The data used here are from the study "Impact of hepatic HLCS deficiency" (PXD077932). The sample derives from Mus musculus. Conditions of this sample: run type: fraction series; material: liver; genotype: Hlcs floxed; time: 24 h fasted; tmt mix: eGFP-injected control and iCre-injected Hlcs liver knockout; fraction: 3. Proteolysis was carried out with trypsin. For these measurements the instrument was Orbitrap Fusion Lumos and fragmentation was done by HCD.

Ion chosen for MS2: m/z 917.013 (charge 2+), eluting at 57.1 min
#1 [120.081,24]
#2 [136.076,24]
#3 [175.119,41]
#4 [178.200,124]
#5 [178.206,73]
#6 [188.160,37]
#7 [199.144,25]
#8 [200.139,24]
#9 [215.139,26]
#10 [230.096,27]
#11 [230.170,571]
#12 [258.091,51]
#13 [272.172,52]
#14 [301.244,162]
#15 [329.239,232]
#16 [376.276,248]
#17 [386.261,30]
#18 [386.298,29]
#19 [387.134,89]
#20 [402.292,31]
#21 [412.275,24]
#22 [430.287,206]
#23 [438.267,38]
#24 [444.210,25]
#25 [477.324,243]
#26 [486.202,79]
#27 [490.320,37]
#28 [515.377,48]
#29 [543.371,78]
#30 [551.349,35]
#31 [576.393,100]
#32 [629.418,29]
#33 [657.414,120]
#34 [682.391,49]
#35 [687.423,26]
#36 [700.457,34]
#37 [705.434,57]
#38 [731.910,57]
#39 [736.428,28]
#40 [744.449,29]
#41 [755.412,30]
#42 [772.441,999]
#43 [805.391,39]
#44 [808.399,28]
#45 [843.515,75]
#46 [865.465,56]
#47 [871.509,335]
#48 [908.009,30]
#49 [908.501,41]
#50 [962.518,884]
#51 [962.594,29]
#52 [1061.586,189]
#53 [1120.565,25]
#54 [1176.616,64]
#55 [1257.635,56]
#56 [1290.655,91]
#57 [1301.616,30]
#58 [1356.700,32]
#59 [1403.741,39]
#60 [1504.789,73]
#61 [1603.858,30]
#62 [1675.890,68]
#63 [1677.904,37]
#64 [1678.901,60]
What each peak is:
376.28 y1 +K(tmt)
477.32 y2 +T
576.39 y3 +V
705.43 y4 +E
865.47 y5 +C(cam)
962.52 y6 +P
1061.59 y7 +V
1176.62 y8 +D
1290.66 y9 +N
1403.74 y10 +L
1504.79 y11 +T
329.24 b1 +(tmt)-V
430.29 b2 +T
543.37 b3 +L
657.41 b4 +N
772.44 b5 +D
871.51 b6 +V
1257.64 b9 +PC(cam)E
1356.70 b10 +V
687.42 y4-18
412.28 b2-18
755.41 b5-17
301.24 a1
402.29 a2
515.38 a3
629.42 a4
744.45 a5
843.52 a6
908.01 p-18^2
908.50 p-17^2
215.14 internal-TL
230.10 internal-PC(cam)-28
258.09 internal-PC(cam)
387.13 internal-PC(cam)E
444.21 internal-TLND
486.20 internal-VPC(cam)E
230.17 intact tag
Candidate: (tmt)-VTLNDVPC(cam)EVTK(tmt) (high, 99%)
Formula: C74[13C]8H139N17[15N]2O25S
Intensity explained: 83%
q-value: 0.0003
Measured neutral mass: 1832.011 Da